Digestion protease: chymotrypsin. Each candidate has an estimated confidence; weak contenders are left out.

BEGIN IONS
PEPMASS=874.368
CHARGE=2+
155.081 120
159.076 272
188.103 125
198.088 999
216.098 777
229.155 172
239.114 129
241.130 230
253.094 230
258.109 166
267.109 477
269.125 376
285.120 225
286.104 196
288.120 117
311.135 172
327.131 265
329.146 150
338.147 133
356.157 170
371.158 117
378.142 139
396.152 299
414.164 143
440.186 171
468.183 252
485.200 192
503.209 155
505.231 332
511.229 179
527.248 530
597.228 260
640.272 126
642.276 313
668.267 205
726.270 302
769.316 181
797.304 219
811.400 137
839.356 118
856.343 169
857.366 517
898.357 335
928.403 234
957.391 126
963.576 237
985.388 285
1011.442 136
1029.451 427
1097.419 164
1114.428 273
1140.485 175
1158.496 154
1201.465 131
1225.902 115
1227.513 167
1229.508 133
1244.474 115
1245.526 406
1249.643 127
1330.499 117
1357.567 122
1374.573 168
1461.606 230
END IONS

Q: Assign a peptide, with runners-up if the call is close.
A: AGSASESETASQDHEEL
Certainty: near certain, 99%

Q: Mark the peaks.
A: 159.076 [int. SA], 188.103 [a3], 198.088 [b3-H2O], 216.098 [b3], 239.114 [int. HE-CO], 253.094 [int. DH], 267.109 [int. HE], 269.125 [b4-H2O], 288.120 [int. ASE], 356.157 [b5-H2O], 378.142 [int. HEE-H2O], 396.152 [int. HEE], 468.183 [int. SQDH], 485.200 [b6-H2O], 503.209 [b6], 527.248 [y4], 642.276 [y5], 839.356 [y7-H2O], 857.366 [y7], 928.403 [y8], 1011.442 [y9-H2O], 1029.451 [y9], 1140.485 [y10-H2O], 1158.496 [y10], 1227.513 [y11-H2O], 1245.526 [y11], 1374.573 [y12], 1461.606 [y13]

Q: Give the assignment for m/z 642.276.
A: What appears at m/z 642.276 is y5, namely the last 5 residues (DHEEL), charge 1+.

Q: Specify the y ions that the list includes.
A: y4, y5, y7, y8, y9, y10, y11, y12 and y13.